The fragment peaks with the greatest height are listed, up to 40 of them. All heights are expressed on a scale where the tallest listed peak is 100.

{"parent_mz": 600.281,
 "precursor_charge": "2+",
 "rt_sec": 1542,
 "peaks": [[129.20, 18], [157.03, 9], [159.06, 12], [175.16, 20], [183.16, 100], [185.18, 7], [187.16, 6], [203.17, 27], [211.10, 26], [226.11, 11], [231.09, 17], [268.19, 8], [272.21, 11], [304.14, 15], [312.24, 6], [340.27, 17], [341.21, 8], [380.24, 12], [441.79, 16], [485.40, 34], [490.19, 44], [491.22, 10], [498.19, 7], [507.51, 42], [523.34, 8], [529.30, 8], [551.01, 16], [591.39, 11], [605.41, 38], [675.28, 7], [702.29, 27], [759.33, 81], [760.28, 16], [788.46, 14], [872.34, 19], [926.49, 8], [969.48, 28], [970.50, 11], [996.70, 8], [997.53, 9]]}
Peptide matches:
* TEPIGPN(+0.98)GEER: 98%
Modified residues: deamidation on N7
Formula: C49H78N14O21
Calculated monoisotopic mass: 1198.5466 Da
Matched intensity: 54%
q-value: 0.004
Observed mass: 1198.547 Da
Residues whose order the peaks leave open: T1-E2, G8-E9
What each peak is: 175.16 = y1 +R | 304.14 = y2 +E | 490.19 = y4 +GE | 605.41 = y5 +N(+0.98) | 702.29 = y6 +P | 759.33 = y7 +G | 380.24 = y7++ | 872.34 = y8 +I | 969.48 = y9 +P | 485.40 = y9++ | 231.09 = b2 +TE | 498.19 = b5 +PIG | 157.03 = y1-H2O | 203.17 = a2 | 591.39 = precursor-H2O++ | 491.22 = y4 13C | 760.28 = y7 13C | 970.50 = y9 13C

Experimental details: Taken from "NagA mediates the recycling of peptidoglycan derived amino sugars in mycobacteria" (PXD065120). Sample source (organism): Mycolicibacterium smegmatis. Proteins were subjected to digestion with trypsin. Run on Orbitrap Fusion. Fragment masses are of low resolution, good to about 0.5 m/z.